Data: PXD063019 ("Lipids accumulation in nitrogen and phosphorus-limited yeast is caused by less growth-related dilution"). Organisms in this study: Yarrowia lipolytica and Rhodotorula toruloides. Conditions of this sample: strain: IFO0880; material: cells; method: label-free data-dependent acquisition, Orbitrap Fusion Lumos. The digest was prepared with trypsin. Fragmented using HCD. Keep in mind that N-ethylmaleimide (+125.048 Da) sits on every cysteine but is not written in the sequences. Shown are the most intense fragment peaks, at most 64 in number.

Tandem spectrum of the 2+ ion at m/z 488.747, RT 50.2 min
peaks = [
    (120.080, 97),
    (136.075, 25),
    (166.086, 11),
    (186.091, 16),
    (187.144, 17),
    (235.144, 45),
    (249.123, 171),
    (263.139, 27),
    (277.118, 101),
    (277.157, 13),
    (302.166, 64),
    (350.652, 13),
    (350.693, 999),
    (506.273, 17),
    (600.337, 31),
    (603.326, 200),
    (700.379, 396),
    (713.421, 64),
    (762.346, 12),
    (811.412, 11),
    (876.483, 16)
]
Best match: FEPPSRPF [very high, 99%]
PTMs: none | Monoisotopic mass: 975.4814 Da | Intensity explained: 89% | Bond coverage: 5 of 7 | Precursor neutral mass: 975.479 Da | Order not shown by the fragments: F1-E2, S5-R6
Explained peaks: 350.693: y_6^2+ | 700.379: y_6 | 603.326: y_5 | 249.123: a_2 | 277.118: b_2 | 120.080: imm F | 302.166: y_5^2+ | 263.139: y_2 | 506.273: y_4 | 811.412: b_7 | 166.086: y_1